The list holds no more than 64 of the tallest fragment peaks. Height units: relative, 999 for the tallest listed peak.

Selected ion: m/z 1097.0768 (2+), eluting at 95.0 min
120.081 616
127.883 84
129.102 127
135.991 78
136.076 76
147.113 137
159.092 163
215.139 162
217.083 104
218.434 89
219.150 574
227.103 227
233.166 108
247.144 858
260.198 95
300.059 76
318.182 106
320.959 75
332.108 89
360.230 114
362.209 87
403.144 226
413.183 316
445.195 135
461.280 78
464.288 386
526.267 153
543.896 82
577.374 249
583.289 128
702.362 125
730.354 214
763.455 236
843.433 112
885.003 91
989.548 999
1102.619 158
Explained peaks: 989.548 y8, 247.144 b2, 120.081 imm. F, 219.150 a2, 464.288 y4, 413.183 internal PEW, 577.374 y5, 763.455 y6, 227.103 internal PE, 403.144 internal TDDA, 730.354 internal PEWLGF, 159.092 imm. W, 215.139 internal IT, 1102.619 y9, 526.267 internal IPEW, 147.113 y1, 445.195 internal ITDD, 583.289 internal PEWLG, 129.102 y1-H2O, 360.230 b3, 318.182 internal LGF, 217.083 internal TD, 260.198 y2, 332.108 internal TDD, 362.209 internal FIT, 461.280 b4
Putative peptide: VFITDDATDLIPEWLGFIK
Est. probability: 99%
Modifications: none | Precursor error: -0.7 ppm | Intensity explained: 87% | Bonds covered: 10 of 18 | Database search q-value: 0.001 | Protein: Heat shock protein 90 (hsp90, P40292) | Protein positions: 345-363 | Taxon: Aspergillus fumigatus | Stretches of unproven order: V1-F2, D5-L10, P12-E13, G16-F17

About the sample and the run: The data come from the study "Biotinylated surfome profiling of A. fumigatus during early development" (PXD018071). Species sampled: Aspergillus fumigatus CEA10. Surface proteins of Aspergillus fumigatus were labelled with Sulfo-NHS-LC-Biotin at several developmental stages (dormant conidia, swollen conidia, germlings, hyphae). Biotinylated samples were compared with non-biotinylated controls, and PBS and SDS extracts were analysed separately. Experimental condition: strain: CEA10; extract: SDS buffer extract. The peptides come from proteins digested with trypsin. Instrument of acquisition: Q Exactive HF.